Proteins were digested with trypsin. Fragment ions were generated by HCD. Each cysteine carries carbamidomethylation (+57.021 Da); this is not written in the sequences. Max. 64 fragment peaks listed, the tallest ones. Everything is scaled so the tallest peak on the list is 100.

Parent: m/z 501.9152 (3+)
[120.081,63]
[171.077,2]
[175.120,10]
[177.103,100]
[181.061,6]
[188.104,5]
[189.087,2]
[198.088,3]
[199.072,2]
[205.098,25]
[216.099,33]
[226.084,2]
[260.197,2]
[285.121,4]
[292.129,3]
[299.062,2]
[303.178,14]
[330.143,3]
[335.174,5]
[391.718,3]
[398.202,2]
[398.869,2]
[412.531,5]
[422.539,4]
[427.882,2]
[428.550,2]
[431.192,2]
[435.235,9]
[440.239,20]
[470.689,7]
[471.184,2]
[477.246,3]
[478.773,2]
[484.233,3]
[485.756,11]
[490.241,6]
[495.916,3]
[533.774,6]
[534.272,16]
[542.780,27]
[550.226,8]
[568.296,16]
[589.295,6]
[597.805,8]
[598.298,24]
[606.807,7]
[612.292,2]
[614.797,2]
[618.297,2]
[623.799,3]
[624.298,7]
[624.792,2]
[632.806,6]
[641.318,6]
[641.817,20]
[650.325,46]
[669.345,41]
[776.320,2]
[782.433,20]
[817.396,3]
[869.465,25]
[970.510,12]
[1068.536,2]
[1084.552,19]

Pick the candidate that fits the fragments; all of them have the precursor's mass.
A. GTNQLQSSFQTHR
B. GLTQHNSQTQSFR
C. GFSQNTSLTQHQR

Answer: C
Series b and y, matched ions: 1 for A, 2 for B and 18 for C.

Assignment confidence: 0.99
Assigned peaks:
  120.081 immonium F
  171.077 int TS-H2O
  175.120 y1
  177.103 a2
  188.104 int SQ-CO
  189.087 int TS
  198.088 int SQ-H2O
  205.098 b2
  216.099 int SQ
  292.129 b3
  303.178 y2
  330.143 int SQN
  335.174 y5++
  391.718 y6++
  431.192 int SQNT
  435.235 y7++
  440.239 y3
  477.246 y8-NH3++
  485.756 y8++
  495.916 p-H2O+++
  533.774 y9-H2O++
  534.272 y9-NH3++
  542.780 y9++
  568.296 y4
  597.805 y10-H2O++
  598.298 y10-NH3++
  606.807 y10++
  641.318 y11-H2O++
  641.817 y11-NH3++
  650.325 y11++
  669.345 y5
  782.433 y6
  817.396 b8-H2O
  869.465 y7
  970.510 y8
  1084.552 y9